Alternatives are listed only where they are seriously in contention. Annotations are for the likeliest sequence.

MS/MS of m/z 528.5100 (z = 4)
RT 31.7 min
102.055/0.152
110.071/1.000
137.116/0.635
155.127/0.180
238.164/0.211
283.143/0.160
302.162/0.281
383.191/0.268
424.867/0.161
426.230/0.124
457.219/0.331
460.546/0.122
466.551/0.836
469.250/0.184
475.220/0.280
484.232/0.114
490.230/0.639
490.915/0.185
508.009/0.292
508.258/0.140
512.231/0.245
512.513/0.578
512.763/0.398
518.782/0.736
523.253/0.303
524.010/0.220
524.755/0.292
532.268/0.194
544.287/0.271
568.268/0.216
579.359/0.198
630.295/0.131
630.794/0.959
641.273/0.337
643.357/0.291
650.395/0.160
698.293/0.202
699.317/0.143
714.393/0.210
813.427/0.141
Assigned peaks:
| m/z | ion |
|---|---|
| 475.220 | y8++ |
| 524.755 | y9++ |
| 630.794 | y11++ |
| 699.317 | y12++ |
| 466.551 | y12+++ |
| 490.230 | y13+++ |
| 523.253 | y14+++ |
| 302.162 | b2 |
| 544.287 | b4 |
| 643.357 | b5 |
| 714.393 | b6 |
| 426.230 | b7++ |
| 532.268 | b9++ |
| 469.250 | b12+++ |
| 524.010 | precursor-H2O++++ |
| 102.055 | immonium E |
| 110.071 | immonium H |
What it could be:
1. (ac)-KMELVAHDPVDKGEEDTR (prob. 90%)
Monoisotopic mass: 2110.0001 Da | Mass error: +5.1 ppm | Matched intensity: 51% | Bond coverage: 8 of 17

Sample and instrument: The sample derives from Homo sapiens. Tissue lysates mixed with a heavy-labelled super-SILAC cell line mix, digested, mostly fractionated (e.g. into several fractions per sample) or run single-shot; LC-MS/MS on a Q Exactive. Frag. method: HCD.